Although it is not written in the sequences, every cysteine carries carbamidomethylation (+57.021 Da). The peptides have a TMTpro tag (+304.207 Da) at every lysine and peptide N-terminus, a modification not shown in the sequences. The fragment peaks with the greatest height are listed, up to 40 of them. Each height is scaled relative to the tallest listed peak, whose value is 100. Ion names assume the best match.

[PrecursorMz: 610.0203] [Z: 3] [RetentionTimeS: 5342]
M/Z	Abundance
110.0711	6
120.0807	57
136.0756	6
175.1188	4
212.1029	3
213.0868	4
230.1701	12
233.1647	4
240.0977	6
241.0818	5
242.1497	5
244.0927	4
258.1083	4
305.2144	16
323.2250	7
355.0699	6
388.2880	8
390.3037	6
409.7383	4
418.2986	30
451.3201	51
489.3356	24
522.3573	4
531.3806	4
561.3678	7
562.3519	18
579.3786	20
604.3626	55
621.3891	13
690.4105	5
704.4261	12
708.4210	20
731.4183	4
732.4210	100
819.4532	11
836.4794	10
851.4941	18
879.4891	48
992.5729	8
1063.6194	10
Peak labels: 451.3201 [y1 +K], 579.3786 [y2 +Q], 708.4210 [y3 +E], 836.4794 [y4 +Q], 418.2986 [b1 +L], 489.3356 [b2 +A], 604.3626 [b3 +D], 732.4210 [b4 +Q], 879.4891 [b5 +F], 992.5729 [b6 +L], 561.3678 [y2-H2O], 562.3519 [y2-NH3], 690.4105 [y3-H2O], 819.4532 [y4-NH3], 409.7383 [y4-H2O^2], 390.3037 [a1], 704.4261 [a4], 851.4941 [a5], 240.0977 [int. QE-H2O], 242.1497 [int. LQ], 244.0927 [int. DQ], 258.1083 [int. QE], 120.0807 [immonium F], 305.2144 [whole tag]
Proposed sequence: LADQFLQEQK [99%]
PTMs: only the fixed ones
Formula: C70[13C]14H136N16[15N]4O24
Calculated mass: 1827.0387 Da
Share of listed intensity explained: 85%
Cleavages seen: 9 of 9
Precursor neutral mass: 1827.039 Da
Residues the ladder does not order: none

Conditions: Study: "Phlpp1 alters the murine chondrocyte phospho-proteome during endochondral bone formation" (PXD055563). Sample source (organism): Mus musculus. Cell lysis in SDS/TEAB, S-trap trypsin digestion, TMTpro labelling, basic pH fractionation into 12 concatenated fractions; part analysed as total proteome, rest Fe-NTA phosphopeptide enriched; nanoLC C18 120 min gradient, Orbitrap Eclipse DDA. The sample: material: chondrocytes; extract: total protein (unenriched); fraction: 07. The peptides come from proteins digested with trypsin.